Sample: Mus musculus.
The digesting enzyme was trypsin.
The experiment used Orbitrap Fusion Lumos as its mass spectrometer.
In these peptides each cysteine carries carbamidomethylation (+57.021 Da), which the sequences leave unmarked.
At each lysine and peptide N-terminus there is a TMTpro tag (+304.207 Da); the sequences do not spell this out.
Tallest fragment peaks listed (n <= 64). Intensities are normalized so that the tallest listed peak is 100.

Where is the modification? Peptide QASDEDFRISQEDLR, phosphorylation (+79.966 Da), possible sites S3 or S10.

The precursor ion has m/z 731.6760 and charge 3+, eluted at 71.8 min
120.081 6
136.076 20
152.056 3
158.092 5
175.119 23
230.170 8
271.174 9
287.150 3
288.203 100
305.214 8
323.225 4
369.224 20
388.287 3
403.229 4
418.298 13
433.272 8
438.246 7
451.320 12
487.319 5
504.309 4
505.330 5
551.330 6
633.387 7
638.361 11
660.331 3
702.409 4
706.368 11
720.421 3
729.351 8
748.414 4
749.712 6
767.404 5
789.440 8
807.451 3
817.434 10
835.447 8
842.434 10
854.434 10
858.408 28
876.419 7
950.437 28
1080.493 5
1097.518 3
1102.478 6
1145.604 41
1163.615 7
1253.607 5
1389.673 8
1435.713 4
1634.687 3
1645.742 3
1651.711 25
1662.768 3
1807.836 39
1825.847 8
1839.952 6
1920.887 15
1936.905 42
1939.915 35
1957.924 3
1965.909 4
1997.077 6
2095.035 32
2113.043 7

b4 at 706.368, b6 at 950.437 and b8 at 1253.607 can be matched with the modification on S10, but not with it on S3. S10 is the modified position, so the peptide reads QASDEDFRIS[+79.9663]QEDLR.

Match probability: 0.99
Annotated peaks: y2 at 288.203 | y9-H3PO4 at 1145.604 | b13-H3PO4 at 1807.836 | b6 at 950.437 | y1 at 175.119 | b4 at 706.368 | y7-H3PO4 at 842.434 | y2-NH3 at 271.174 | b1 at 433.272 | y11-H3PO4 at 1389.673 | tag ion at 305.214 | y6-H3PO4 at 729.351 | F immonium at 120.081 | b8 at 1253.607 | y1-NH3 at 158.092 | b2 at 504.309 | b10-H3PO4 at 1435.713 | y3 at 403.229 | y5 at 660.331 | y14-H3PO4 at 1662.768